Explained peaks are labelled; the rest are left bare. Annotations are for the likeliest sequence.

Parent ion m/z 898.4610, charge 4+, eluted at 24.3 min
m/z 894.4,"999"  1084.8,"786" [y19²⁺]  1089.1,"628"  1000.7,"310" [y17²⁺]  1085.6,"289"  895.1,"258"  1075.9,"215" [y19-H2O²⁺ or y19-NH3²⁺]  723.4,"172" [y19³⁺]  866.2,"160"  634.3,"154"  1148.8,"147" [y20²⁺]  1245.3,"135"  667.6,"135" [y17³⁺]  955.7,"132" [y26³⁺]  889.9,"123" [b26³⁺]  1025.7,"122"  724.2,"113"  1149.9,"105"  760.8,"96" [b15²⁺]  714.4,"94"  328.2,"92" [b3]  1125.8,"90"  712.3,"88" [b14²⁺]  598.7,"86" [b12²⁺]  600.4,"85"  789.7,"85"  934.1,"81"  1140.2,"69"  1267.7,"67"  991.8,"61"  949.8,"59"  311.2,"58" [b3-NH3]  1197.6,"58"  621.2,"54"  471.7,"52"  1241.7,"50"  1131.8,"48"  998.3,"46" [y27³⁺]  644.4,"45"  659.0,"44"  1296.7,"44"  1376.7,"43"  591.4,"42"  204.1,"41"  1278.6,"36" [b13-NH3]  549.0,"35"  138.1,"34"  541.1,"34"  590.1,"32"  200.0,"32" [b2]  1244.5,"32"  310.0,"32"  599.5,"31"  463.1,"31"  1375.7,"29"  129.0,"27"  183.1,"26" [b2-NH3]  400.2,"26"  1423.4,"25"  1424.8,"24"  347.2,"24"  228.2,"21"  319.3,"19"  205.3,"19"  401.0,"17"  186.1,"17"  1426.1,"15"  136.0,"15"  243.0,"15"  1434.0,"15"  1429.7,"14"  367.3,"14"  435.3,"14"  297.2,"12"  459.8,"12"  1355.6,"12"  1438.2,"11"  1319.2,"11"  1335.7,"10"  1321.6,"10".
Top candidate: QAQPSSKPASDVVQPAPVHTQGQVNDENRRPPR (99%)
Molecular formula: C150H244N52O51
Precursor error: +1.4 ppm
Explained intensity: 35%
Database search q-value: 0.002
Neutral mass: 3589.815 Da

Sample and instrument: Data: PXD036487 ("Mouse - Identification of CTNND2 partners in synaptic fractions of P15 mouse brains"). In terms of species, the sample is from Mus musculus. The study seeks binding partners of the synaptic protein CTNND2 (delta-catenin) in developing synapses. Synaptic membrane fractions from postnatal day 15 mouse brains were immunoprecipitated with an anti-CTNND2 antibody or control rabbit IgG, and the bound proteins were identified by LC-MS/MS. The protease here was trypsin. Setup: Orbitrap Fusion, HCD. Fragment masses are of low resolution, good to about 0.5 m/z.